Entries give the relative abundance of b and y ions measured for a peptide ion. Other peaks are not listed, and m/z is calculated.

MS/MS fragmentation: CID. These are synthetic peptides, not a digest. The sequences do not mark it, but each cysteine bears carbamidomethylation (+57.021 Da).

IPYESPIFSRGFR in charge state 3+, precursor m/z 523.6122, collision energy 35
175.119(1) (y1);
190.108(1) (y3++);
211.144(4) (b2);
268.159(1) (y4++);
322.187(1) (y2);
374.207(1) (b3);
379.209(1) (y3);
385.209(1) (y6++);
441.751(1) (y7++);
490.277(7) (y8++);
503.250(2) (b4);
533.793(27) (y9++);
590.282(1) (b5);
595.814(1) (b10++);
598.315(31) (y10++);
624.325(1) (b11++);
679.846(100) (y11++);
687.335(1) (b6);
697.859(1) (b12++);
728.373(81) (y12++);
769.410(1) (y6);
800.419(1) (b7);
882.494(1) (y7);
947.487(1) (b8)

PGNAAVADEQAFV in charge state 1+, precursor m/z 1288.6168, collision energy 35
411.199(5) (b5);
464.250(1) (y4);
510.267(18) (b6);
581.304(19) (b7);
593.293(1) (y5);
696.331(62) (b8);
708.320(1) (y6);
779.357(5) (y7);
825.374(22) (b9);
878.425(8) (y8);
949.463(4) (y9);
953.432(42) (b10);
1020.500(1) (y10);
1024.469(82) (b11);
1134.543(3) (y11);
1171.538(100) (b12);
1191.564(1) (y12)

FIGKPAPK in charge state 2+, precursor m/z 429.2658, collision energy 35
147.113(1) (y1);
206.631(1) (y4++);
244.166(4) (y2);
261.160(15) (b2);
270.679(1) (y5++);
272.168(1) (b5++);
299.190(4) (y6++);
307.687(1) (b6++);
315.203(1) (y3);
318.181(1) (b3);
355.732(11) (y7++);
356.213(11) (b7++);
412.255(15) (y4);
446.276(1) (b4);
540.350(2) (y5);
543.329(1) (b5);
597.372(100) (y6);
614.366(5) (b6);
710.456(3) (y7);
711.419(3) (b7)